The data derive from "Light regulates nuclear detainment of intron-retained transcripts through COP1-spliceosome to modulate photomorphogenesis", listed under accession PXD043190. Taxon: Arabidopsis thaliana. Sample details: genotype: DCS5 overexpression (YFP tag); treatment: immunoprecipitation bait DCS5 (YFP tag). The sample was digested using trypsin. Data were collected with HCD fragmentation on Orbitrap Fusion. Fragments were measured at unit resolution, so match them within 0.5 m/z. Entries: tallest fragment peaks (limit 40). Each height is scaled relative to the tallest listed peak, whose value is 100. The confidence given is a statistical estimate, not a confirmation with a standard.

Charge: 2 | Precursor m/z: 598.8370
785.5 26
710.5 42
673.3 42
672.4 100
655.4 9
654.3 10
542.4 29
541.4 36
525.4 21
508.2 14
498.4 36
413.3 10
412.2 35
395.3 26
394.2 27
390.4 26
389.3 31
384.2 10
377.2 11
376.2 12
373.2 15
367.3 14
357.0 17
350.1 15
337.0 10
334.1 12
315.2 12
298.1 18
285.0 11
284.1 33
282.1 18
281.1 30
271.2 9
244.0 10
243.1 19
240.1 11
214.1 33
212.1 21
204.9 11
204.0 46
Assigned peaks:
212.1	b2
243.1	y2-H2O
271.2	a3
281.1	b3-H2O
384.2	a4
389.3	y3
394.2	b4-H2O
412.2	b4
413.3	b4 iso1
508.2	b5-NH3
525.4	b5
672.4	y5
673.3	y5 iso1
785.5	y6
Top candidate: NPSLLPWKEL - 99%
Elemental formula: C57H89N13O15
Mass error: -0.6 ppm
Bond coverage: 4 of 9